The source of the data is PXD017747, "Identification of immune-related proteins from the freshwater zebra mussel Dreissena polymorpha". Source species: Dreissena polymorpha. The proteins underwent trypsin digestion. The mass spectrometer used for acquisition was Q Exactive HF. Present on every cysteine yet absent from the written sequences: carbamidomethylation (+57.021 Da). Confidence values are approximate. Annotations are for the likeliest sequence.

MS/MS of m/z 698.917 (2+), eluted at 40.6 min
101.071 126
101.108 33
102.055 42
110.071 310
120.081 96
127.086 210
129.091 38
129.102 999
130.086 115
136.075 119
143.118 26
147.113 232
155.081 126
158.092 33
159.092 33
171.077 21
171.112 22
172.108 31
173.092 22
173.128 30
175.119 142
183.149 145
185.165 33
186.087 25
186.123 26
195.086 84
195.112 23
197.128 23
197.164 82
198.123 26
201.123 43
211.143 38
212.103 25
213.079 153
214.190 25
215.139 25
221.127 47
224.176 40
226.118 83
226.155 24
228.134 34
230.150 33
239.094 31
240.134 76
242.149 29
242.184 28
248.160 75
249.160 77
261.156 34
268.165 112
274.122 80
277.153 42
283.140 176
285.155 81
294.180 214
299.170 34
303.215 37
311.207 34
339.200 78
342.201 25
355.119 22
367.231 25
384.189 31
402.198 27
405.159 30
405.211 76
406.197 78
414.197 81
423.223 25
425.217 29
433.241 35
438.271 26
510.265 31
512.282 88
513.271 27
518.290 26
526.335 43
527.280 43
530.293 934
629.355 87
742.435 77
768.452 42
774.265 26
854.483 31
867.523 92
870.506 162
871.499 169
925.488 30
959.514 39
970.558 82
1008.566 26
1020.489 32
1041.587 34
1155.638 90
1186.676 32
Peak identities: 101.071 -> imm Q; 101.108 -> a1; 102.055 -> imm E; 129.102 -> y1-H2O; 130.086 -> y1-NH3; 147.113 -> y1; 214.190 -> a2; 224.176 -> b2-H2O; 230.150 -> y2-H2O; 242.184 -> b2; 248.160 -> y2; 283.140 -> internal PGQ; 285.155 -> internal NAV; 299.170 -> internal INA; 339.200 -> b3-NH3; 342.201 -> internal VEL; 367.231 -> internal LVPG; 384.189 -> internal PGQT; 414.197 -> internal NAVE; 433.241 -> y4; 512.282 -> y5-H2O; 513.271 -> y5-NH3; 526.335 -> b5; 530.293 -> y5; 629.355 -> y6; 742.435 -> y7; 768.452 -> b7; 867.523 -> b8; 871.499 -> y8; 970.558 -> y9; 1041.587 -> y10; 1155.638 -> y11
First choice: KINAVELVPGQTK
How sure: 0.90
Mods: none; Elemental formula: C62H109N17O19; Theoretical neutral mass: 1395.8086 Da; Matched intensity: 52%; Taxon: Dreissena polymorpha; Observed mass: 1395.819 Da; Order not fixed by the main ion series: K1-I2, G10-Q11